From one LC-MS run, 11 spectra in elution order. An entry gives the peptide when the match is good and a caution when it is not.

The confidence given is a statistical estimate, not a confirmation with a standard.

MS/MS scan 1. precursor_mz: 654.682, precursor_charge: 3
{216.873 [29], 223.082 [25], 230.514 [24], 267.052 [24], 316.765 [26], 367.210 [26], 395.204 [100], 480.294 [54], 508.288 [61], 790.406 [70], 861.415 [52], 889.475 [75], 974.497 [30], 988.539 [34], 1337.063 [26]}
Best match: M[Oxidation]IQKETNLVVADNSGAKK [60%]
Peak identities:
- y8, 790.406
- y9, 889.475
- y10, 988.539
- b7, 861.415
- b8, 974.497

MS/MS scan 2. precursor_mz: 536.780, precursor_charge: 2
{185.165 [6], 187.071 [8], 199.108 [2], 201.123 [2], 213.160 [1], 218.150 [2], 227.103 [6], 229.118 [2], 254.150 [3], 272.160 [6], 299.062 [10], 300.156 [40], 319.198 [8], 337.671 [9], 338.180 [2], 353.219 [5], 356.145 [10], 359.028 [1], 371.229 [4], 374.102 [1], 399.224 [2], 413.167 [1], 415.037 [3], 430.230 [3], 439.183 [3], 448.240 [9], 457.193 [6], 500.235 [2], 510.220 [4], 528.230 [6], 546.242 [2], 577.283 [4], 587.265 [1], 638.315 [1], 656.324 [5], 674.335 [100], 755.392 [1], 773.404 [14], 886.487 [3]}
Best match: ADLVPEETAK [99%]
Chemical formula: C46H77N11O18; Calculated monoisotopic mass: 1071.5448 Da; Order taken from the database: A1-D2, A9-K10
Peak identities:
- y2, 218.150
- y3, 319.198
- y4, 448.240
- y5, 577.283
- y6, 674.335
- y6++, 337.671
- y7, 773.404
- y8, 886.487
- b2, 187.071
- b3, 300.156
- b4, 399.224
- y2-NH3, 201.123
- y4-H2O, 430.230
- y6-H2O, 656.324
- y7-H2O, 755.392
- a3, 272.160
- a4, 371.229
- LV-CO internal, 185.165
- PE-CO internal, 199.108
- LV internal, 213.160
- PE internal, 227.103
- DL internal, 229.118
- PEE internal, 356.145
- PEET internal, 457.193
- PEETA internal, 528.230

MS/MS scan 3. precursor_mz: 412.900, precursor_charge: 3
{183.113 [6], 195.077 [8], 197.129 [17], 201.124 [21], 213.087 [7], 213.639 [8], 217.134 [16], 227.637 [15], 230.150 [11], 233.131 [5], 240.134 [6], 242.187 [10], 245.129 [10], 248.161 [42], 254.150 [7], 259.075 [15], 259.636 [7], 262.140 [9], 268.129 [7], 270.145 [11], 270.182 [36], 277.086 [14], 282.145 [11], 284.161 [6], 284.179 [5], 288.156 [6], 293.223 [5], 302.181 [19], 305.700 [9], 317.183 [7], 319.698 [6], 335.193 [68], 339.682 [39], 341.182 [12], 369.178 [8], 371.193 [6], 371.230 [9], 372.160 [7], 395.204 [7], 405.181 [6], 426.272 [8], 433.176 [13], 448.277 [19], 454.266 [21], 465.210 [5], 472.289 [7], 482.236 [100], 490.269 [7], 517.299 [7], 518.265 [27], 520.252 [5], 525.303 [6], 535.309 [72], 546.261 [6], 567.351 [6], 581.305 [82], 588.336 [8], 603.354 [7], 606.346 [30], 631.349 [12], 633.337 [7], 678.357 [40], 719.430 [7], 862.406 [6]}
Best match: LKEM[Oxidation]LASLSTK [99%]
Chemical formula: C53H97N13O18S; Calculated monoisotopic mass: 1235.6795 Da; Order taken from the database: L1-K2, T10-K11
Peak identities:
- y2, 248.161
- y3, 335.193
- y4, 448.277
- y5, 535.309
- y6, 606.346
- y7, 719.430
- b2, 242.187
- b3, 371.230
- b4, 518.265
- b4++, 259.636
- b5, 631.349
- y2-H2O, 230.150
- y3-H2O, 317.183
- y5-H2O, 517.299
- y6-H2O, 588.336
- b4-CH4SO, 454.266
- b5-CH4SO, 567.351
- a4, 490.269
- a5, 603.354
- SLS-H2O internal, 270.145
- SLS internal, 288.156
- KEM[Oxidation] internal, 405.181
Probable co-eluting peptide: FPVSGYR [z=2] - b2 245.129, y3 395.204, y4 482.236, y5 581.305, y6 678.357

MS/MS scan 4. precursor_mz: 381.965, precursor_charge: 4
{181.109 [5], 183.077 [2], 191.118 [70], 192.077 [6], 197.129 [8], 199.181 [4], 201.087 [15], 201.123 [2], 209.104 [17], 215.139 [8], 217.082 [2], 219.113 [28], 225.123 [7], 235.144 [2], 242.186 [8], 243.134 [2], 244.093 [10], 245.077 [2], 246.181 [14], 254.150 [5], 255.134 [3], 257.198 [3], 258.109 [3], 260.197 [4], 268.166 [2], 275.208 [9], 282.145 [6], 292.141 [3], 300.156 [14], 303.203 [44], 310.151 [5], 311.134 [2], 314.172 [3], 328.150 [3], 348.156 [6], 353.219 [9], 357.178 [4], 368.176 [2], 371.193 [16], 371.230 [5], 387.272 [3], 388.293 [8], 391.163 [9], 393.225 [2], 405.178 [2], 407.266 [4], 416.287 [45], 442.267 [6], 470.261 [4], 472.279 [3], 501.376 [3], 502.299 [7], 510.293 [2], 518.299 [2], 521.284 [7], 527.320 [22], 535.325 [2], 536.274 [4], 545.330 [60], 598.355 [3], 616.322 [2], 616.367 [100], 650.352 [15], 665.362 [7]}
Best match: AHTAKDEAEAILKK [90%]
Chemical formula: C66H113N19O22; Calculated monoisotopic mass: 1523.8308 Da; Order taken from the database: A1-H2, A4-A10
Peak identities:
- y2, 275.208
- y3, 388.293
- y4, 501.376
- b2, 209.104
- b3, 310.151
- y2-H2O, 257.198
- y8-H2O++, 442.267
- b3-H2O, 292.141
- b7-H2O++, 368.176
- a2, 181.109

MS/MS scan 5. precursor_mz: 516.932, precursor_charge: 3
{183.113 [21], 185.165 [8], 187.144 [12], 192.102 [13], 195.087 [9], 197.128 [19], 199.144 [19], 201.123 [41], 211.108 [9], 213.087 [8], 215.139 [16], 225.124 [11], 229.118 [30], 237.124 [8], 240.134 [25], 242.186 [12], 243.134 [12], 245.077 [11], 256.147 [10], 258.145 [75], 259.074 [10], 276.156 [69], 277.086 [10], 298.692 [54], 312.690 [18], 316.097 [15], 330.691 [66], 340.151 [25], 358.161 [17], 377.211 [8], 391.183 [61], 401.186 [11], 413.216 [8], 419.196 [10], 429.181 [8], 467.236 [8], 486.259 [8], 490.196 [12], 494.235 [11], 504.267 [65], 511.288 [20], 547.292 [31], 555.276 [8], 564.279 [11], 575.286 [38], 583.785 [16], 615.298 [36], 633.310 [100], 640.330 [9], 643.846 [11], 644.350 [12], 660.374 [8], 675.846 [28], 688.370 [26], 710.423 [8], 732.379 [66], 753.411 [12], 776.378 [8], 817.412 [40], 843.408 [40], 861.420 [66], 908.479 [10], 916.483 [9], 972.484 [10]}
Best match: LKEM[Oxidation]GIEVEIDEK [99%]
Chemical formula: C66H113N15O25S; Calculated monoisotopic mass: 1547.7753 Da; Order taken from the database: L1-K2, E3-G5, E12-K13
Peak identities:
- y2, 276.156
- y3, 391.183
- y4, 504.267
- y5, 633.310
- y6, 732.379
- y7, 861.420
- b2, 242.186
- b5, 575.286
- b6, 688.370
- b7, 817.412
- b8, 916.483
- y2-H2O, 258.145
- y4-H2O, 486.259
- y5-H2O, 615.298
- y7-H2O, 843.408
- b5-CH4SO, 511.288
- b7-CH4SO, 753.411
- a5, 547.292
- a6, 660.374
- EV-CO internal, 201.123
- EV-H2O internal, 211.108
- IE-CO internal, 215.139
- IE-H2O internal, 225.124
- EV internal, 229.118
- IE internal, 243.134
- DE internal, 245.077
- EM[Oxidation]-H2O internal, 259.074
- EM[Oxidation] internal, 277.086
- EVE-H2O internal, 340.151
- EVE internal, 358.161

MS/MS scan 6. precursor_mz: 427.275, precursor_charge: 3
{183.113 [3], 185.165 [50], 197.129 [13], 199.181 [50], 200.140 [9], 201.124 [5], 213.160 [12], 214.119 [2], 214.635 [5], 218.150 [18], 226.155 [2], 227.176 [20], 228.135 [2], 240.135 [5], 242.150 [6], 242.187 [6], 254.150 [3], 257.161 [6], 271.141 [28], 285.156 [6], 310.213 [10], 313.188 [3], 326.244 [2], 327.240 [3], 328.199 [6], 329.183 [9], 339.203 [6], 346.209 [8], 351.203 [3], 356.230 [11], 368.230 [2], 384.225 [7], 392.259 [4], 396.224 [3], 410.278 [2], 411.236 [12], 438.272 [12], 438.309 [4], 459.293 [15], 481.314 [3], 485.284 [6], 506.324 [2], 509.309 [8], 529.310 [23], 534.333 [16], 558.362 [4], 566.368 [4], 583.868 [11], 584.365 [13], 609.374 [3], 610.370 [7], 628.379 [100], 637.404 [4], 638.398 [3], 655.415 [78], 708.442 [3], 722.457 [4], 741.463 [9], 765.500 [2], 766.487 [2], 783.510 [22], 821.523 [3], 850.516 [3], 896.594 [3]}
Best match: IVGNIKPVLQAK [99%]
Chemical formula: C59H106N16O15; Calculated monoisotopic mass: 1278.8024 Da; Order taken from the database: G3-N4, A11-K12
Peak identities:
- y2, 218.150
- y3, 346.209
- y4, 459.293
- y5, 558.362
- y6, 655.415
- y7, 783.510
- y7++, 392.259
- y8, 896.594
- y10++, 534.333
- y11++, 583.868
- b2, 213.160
- b4, 384.225
- b7, 722.457
- b8, 821.523
- y2-H2O, 200.140
- y2-NH3, 201.124
- y3-H2O, 328.199
- y3-NH3, 329.183
- y7-NH3, 766.487
- a2, 185.165
- a3, 242.187
- a4, 356.230
- VGN internal, 271.141
- GNI internal, 285.156
- PVL internal, 310.213
- LQA internal, 313.188
- PVLQ internal, 438.272
- IKPV internal, 438.309
- PVLQA internal, 509.309
- y11++ M+1, 584.365

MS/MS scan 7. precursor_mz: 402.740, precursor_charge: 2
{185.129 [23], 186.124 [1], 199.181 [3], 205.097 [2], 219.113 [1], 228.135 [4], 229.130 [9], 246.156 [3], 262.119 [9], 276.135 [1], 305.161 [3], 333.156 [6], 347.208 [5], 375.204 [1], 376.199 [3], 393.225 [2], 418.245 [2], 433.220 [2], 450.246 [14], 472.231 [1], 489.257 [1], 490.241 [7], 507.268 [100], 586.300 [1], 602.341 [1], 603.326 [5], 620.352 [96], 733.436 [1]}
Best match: AIIGGFAR [99%]
Chemical formula: C37H61N11O9; Calculated monoisotopic mass: 803.4654 Da; Order taken from the database: A7-R8
Peak identities:
- y2, 246.156
- y3, 393.225
- y4, 450.246
- y5, 507.268
- y6, 620.352
- y7, 733.436
- b2, 185.129
- y2-NH3, 229.130
- y3-NH3, 376.199
- y4-NH3, 433.220
- y5-NH3, 490.241
- y6-NH3, 603.326
- GF internal, 205.097
- FA internal, 219.113
- IGG internal, 228.135
- GGF internal, 262.119
- GFA internal, 276.135
- GGFA internal, 333.156
- IGGF internal, 375.204

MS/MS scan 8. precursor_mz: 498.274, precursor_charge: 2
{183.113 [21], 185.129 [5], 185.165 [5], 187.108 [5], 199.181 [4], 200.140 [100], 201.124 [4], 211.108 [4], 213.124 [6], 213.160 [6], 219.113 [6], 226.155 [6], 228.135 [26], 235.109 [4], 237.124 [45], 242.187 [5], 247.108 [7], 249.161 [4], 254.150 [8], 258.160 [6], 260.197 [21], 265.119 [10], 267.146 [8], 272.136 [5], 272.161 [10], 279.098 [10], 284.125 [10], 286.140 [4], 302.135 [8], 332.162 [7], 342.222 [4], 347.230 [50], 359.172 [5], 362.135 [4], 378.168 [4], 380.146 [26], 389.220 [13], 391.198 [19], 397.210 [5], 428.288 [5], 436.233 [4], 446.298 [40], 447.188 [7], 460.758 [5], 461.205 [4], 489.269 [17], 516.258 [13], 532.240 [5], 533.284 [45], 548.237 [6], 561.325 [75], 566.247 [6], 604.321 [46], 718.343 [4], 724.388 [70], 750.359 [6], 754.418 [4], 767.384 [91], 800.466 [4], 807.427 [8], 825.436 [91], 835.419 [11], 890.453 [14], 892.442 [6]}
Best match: GLTYDVSLK [99%]
Chemical formula: C45H74N10O15; Calculated monoisotopic mass: 994.5335 Da; Order taken from the database: G1-L2, L8-K9
Peak identities:
- y2, 260.197
- y3, 347.230
- y4, 446.298
- y5, 561.325
- y6, 724.388
- y7, 825.436
- b3, 272.161
- y2-H2O, 242.187
- y4-H2O, 428.288
- y7-H2O, 807.427
- y8-H2O++, 460.758
- b3-H2O, 254.150
- b5-H2O, 532.240
- b7-H2O, 718.343
- prec-H2O++, 489.269
- DVS-H2O internal, 284.125
- DVS internal, 302.135
- TYD-H2O internal, 362.135
- YDV internal, 378.168
- TYD internal, 380.146

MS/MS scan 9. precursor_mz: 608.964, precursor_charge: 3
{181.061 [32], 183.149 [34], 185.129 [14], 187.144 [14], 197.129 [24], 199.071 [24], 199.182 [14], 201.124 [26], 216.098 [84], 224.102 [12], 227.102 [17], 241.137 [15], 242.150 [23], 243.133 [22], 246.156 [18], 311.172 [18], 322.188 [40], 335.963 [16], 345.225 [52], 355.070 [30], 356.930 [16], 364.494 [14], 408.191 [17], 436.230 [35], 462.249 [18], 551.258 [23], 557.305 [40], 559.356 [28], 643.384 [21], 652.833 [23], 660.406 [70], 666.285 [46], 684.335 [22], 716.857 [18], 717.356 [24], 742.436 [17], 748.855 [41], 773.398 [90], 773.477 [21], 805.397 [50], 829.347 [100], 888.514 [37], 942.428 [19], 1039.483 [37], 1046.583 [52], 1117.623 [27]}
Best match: LQQLSSEPLYDDFNR [99%]
Chemical formula: C80H121N21O28; Calculated monoisotopic mass: 1823.8690 Da; Order taken from the database: L1-Q2, Q3-E7, F13-R15
Peak identities:
- y3, 436.230
- y4, 551.258
- y5, 666.285
- y6, 829.347
- y7, 942.428
- y8, 1039.483
- b2, 242.150

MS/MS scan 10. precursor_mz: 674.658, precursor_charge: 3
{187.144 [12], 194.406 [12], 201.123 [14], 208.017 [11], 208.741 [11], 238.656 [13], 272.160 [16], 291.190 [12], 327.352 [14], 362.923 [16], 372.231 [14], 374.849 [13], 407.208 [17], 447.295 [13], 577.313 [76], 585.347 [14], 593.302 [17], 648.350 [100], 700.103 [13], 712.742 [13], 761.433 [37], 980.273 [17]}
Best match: GGLNDAETDTTWLAGITMR [60%]
Peak identities:
- y3, 407.208
- y5, 577.313
- y6, 648.350
- y7, 761.433
- GIT internal, 272.160

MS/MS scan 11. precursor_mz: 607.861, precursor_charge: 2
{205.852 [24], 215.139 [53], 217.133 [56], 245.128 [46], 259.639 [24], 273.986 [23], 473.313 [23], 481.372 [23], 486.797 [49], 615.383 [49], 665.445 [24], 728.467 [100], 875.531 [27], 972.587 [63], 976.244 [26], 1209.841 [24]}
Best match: EIPFIIVIDR [90%]
Chemical formula: C58H95N13O15; Calculated monoisotopic mass: 1213.7071 Da; Order taken from the database: E1-I2, I6-R10
Peak identities:
- y5, 615.383
- y6, 728.467
- y7, 875.531
- y8, 972.587
- y8++, 486.797
- a2, 215.139
- PF-CO internal, 217.133
- PF internal, 245.128
- FIIV internal, 473.313

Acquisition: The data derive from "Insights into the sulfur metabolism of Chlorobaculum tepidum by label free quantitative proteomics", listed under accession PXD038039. Biological source: Chlorobaculum tepidum TLS. Sample conditions: material: extracellular sulfur globules; time: 40 hours post incubation. The sample was digested using trypsin. Fragmentation: HCD.